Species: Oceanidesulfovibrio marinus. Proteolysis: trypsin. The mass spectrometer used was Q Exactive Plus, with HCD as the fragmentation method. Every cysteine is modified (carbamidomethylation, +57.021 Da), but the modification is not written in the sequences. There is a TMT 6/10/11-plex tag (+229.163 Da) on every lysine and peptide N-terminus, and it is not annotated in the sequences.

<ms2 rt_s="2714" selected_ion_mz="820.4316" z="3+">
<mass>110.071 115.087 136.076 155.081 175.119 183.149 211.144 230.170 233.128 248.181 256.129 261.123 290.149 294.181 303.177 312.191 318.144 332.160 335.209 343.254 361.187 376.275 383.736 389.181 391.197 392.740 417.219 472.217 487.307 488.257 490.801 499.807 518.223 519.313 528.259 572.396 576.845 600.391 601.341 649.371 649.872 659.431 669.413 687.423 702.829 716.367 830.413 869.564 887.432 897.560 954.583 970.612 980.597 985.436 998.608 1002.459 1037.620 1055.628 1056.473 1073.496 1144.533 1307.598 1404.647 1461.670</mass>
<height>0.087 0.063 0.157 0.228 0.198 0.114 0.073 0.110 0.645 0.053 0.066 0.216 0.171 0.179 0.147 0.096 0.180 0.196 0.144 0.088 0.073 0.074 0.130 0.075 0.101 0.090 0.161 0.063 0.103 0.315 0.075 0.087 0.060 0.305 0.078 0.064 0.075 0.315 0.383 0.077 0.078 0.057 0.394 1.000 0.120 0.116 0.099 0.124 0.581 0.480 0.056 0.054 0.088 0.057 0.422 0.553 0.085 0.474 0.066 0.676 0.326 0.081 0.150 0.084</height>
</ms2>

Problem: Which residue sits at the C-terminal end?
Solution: Arginine, R.

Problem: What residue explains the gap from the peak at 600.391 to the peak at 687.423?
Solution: Observed 87.032, residue mass 87.032, matched to serine (S).

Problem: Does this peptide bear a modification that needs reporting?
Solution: No modifications to list.

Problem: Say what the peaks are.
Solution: b5 687.42, y11 1073.50, int. PY-CO 233.13, y9 887.43, y10 1002.46, b7 897.56, b9 1055.63, b8 998.61, b5-H2O 669.41, y6 601.34, y12 1144.53, y5 488.26, b4 600.39, int. GP 155.08, int. PY 261.12, y1 175.12, int. PYA 332.16, int. GPY 318.14, int. PLT-H2O 294.18, y4 417.22, imm. Y 136.08, y14 1404.65, y3 303.18, a7 869.56, y14 2+ 702.83, y7 716.37, int. PL-CO 183.15, intact tag 230.17, b3 487.31, y8 830.41, int. PLT 312.19, b8-H2O 980.60, b1 343.25, b9-H2O 1037.62, y15 1461.67, y13 1307.60, int. GPYA 389.18, int. PL 211.14, y11-NH3 1056.47, int. TGP 256.13, a4 572.40, int. PYAAD 518.22, y10-NH3 985.44, a5 659.43, a8 970.61

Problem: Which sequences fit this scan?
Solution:
1. IGSLSPLTGPYAADGNDIANGAR (prob. 0.99)

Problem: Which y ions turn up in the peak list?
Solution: y1, y3, y4, y5, y6, y7, y8, y9, y10, y11, y12, y13, y14 and y15.

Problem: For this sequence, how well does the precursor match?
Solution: theoretical_mz=820.4291; error=+3.0 ppm.

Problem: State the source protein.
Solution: Branched-chain amino acid ABC transporter substrate-binding protein (DQK91_04950, A0A6P1ZNW6), residues 30 to 52.

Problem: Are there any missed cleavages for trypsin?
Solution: Zero.